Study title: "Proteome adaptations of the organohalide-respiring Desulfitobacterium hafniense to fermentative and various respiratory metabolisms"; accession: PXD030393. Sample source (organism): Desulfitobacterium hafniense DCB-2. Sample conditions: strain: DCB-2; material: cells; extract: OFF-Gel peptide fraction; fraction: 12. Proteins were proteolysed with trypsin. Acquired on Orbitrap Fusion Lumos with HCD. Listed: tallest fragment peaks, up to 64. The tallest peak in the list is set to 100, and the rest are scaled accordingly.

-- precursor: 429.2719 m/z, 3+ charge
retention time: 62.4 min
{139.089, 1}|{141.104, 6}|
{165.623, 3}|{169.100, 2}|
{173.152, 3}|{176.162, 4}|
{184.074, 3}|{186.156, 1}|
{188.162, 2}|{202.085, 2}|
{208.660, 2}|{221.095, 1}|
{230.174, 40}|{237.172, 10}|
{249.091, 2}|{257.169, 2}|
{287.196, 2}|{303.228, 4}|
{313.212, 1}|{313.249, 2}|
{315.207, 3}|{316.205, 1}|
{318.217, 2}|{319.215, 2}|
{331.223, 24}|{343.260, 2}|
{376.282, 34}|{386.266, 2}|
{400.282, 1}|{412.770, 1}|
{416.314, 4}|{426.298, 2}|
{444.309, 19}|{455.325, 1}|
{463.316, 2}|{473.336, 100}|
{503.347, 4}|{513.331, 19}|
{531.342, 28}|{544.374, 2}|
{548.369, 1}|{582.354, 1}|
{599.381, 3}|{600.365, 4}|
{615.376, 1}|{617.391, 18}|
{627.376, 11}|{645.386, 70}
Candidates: {"(+229.16)-TLSNPAPK(+229.16)": 0.99}
Molecular formula: C52[13C]8H102N12[15N]2O16 | Theoretical neutral mass: 1284.7807 Da | Bond coverage: 7 of 7 | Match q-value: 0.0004 | Protein match: Dihydropteroate synthase DHPS (Dhaf_2792, B8FX97)
Peak labels:
m/z 473.34: y2+
m/z 645.39: b4+
m/z 230.17: intact tag
m/z 376.28: y1+
m/z 531.34: b3+
m/z 331.22: b1+
m/z 513.33: b3-H2O+
m/z 444.31: b2+
m/z 617.39: a4+
m/z 627.38: b4-H2O+
m/z 237.17: y2++
m/z 141.10: internal-PA-CO
m/z 303.23: a1+
m/z 416.31: a2+
m/z 503.35: a3+
m/z 184.07: internal-SN-H2O
m/z 169.10: internal-PA
m/z 202.09: internal-SN
m/z 426.30: b2-H2O+
m/z 544.37: y3+
m/z 455.33: y2-H2O+